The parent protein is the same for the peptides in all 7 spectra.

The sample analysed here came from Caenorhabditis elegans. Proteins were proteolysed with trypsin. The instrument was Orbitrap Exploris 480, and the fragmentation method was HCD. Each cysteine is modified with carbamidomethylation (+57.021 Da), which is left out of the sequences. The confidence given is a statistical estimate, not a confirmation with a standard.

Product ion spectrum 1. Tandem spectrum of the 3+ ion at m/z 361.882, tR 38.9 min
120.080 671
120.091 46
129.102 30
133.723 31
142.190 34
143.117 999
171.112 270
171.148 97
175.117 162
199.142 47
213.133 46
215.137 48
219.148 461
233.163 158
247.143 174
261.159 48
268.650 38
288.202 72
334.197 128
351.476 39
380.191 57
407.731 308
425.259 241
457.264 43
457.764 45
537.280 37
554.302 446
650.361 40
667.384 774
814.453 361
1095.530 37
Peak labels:
y1 175.117
y2 288.202
y3 425.259
y3(2+) 213.133
y4 554.302
y5 667.384
y5(2+) 334.197
y6 814.453
y6(2+) 407.731
y7(2+) 457.264
b2 171.112
y4-17 537.280
y4-18(2+) 268.650
y5-17 650.361
a2 143.117
internal-VV-28 171.148
internal-VV 199.142
internal-VF-28 219.148
internal-FL-28 233.163
internal-VF 247.143
internal-FL 261.159
internal-LEH 380.191
imm F 120.080
y7(2+) isotope 457.764
What it could be:
1) AVVFLEHIR 99%

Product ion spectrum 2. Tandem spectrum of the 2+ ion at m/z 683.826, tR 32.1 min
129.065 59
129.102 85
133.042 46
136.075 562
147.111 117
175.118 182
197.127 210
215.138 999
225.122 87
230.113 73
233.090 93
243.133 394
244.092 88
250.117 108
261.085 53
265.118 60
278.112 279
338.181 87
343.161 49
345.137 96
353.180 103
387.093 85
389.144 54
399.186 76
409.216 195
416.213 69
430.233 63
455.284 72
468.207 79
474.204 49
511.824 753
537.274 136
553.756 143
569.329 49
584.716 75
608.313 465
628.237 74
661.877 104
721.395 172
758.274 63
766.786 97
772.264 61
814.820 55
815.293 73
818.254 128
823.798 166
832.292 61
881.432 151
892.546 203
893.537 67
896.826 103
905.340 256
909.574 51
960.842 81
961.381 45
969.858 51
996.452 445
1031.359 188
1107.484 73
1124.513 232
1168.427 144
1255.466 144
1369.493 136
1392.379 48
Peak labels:
y1 175.118
y2 338.181
y3 409.216
y4 537.274
y5 608.313
y6 721.395
y7 881.432
y8 996.452
y9 1124.513
b2 243.133
y9-17 1107.484
y9-18(2+) 553.756
b2-18 225.122
b3-18 353.180
b4-18 468.207
b5-18 628.237
a2 215.138
internal-QD 244.092
internal-DCI 389.144
imm C(cam) 133.042
imm Y 136.075
What it could be:
1) EIQDCIAQAYR 99%

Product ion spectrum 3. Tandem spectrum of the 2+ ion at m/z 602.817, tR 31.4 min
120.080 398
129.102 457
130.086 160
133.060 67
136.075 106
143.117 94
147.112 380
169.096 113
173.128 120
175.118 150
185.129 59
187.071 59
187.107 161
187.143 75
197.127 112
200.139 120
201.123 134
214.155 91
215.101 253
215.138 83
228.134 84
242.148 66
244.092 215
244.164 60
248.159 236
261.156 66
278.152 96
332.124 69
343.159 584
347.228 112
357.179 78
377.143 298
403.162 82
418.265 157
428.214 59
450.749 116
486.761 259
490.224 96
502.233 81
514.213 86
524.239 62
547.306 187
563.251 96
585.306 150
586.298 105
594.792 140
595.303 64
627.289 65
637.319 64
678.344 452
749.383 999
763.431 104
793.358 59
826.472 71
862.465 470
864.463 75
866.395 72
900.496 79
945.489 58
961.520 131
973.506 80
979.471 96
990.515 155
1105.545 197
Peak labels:
y1 147.112
y2 248.159
y3 347.228
y4 418.265
y5 547.306
y6 678.344
y7 749.383
y8 862.465
y9 990.515
y10 1105.545
b2 215.101
b3 343.159
y1-18 129.102
y1-17 130.086
y9-17 973.506
y9-18(2+) 486.761
a2 187.107
internal-VT-28 173.128
internal-LA 185.129
internal-VT 201.123
internal-QL-28 214.155
internal-QL 242.148
internal-DQ 244.092
internal-AME 332.124
internal-AMEA 403.162
internal-DQLA 428.214
What it could be:
1) VDQLAMEAVTK 99%

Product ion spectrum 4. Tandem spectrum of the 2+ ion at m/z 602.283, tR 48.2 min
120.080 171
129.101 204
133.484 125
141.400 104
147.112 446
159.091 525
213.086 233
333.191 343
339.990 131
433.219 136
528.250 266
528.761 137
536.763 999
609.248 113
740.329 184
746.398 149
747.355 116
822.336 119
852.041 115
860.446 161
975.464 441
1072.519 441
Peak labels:
y1 147.112
y2 333.191
y5 746.398
y6 860.446
y7 975.464
y8 1072.519
y8(2+) 536.763
y1-18 129.101
y8-17(2+) 528.250
internal-PD 213.086
imm W 159.091
What it could be:
1) MPDNWNLWK 99%

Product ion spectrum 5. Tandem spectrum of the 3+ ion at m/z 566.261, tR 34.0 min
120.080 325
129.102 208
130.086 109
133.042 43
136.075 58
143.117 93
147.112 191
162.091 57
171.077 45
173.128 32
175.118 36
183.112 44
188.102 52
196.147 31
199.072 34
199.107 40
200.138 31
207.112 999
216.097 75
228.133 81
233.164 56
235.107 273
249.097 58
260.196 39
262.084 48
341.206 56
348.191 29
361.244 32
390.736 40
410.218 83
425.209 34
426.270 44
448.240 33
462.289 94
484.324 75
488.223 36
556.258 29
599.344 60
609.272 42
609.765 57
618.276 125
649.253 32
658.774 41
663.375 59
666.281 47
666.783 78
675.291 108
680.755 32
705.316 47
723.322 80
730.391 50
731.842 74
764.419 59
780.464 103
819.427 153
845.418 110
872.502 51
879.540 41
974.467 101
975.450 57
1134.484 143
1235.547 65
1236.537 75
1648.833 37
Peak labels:
y1 147.112
y2 260.196
y3 361.244
y4 462.289
y5 599.344
y6 730.391
y7 845.418
y8 974.467
y9 1134.484
y10 1235.547
y10(2+) 618.276
y11(2+) 675.291
y12(2+) 731.842
y12(3+) 488.223
b2 235.107
b3 348.191
b6 723.322
y1-18 129.102
y1-17 130.086
y10-18(2+) 609.272
y10-17(2+) 609.765
y11-18(2+) 666.281
y11-17(2+) 666.783
b6-18 705.316
a2 207.112
internal-NT-28 188.102
internal-LN-28 200.138
internal-NT 216.097
internal-LN 228.133
internal-TC 262.084
imm F 120.080
imm C(cam) 133.042
What it could be:
1) SFLNTCEDMHTTIK 99%

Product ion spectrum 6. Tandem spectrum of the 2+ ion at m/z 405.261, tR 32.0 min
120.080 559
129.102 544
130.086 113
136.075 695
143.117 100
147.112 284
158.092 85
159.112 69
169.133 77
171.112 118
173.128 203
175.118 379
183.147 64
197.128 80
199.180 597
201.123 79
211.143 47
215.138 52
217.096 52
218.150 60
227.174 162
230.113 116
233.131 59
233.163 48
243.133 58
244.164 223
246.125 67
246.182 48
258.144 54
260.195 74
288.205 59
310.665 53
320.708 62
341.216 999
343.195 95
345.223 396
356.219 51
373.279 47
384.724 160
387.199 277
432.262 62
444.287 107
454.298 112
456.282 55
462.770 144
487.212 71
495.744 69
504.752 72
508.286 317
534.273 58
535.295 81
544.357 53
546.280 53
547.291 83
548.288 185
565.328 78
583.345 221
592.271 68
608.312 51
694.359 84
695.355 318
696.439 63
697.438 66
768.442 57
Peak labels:
y1 147.112
y2 244.164
y3 341.216
y4 454.298
y5 583.345
b2 227.174
b3 356.219
y1-18 129.102
y1-17 130.086
y5-18 565.328
a2 199.180
What it could be:
1) LIEIPPK 99%

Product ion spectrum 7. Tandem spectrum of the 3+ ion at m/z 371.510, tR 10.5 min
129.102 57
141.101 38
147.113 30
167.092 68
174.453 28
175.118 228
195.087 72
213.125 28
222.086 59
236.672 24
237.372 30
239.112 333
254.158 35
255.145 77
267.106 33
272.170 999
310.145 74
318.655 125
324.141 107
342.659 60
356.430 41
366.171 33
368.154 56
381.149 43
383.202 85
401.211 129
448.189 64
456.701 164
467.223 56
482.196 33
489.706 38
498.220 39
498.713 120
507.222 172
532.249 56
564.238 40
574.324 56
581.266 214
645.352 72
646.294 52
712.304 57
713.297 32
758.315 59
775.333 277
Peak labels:
y1 175.118
y2 272.170
y3 401.211
y4 532.249
y5 646.294
y6 775.333
y7(2+) 456.701
y8(2+) 507.222
b4 467.223
b5 581.266
b6 712.304
y2-18 254.158
y2-17 255.145
y3-18 383.202
y6-17 758.315
y7-17(2+) 448.189
y8-18(2+) 498.220
y8-17(2+) 498.713
b5-17 564.238
internal-TH 239.112
internal-HE 267.106
internal-THE 368.154
internal-HEN 381.149
internal-THEN 482.196
What it could be:
1) VTHENMEPR 99%

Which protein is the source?
N-terminal acetyltransferase B complex subunit NAA25 homolog (cra-1, Q21986).

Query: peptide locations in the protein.
VDQLAMEAVTK (246-256), MPDNWNLWK (257-265), EIQDCIAQAYR (563-573), VTHENMEPR (691-699), LIEIPPK (791-797), AVVFLEHIR (877-885), SFLNTCEDMHTTIK (942-955).

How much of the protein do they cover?
Sequence coverage: 70/958 residues, 7%.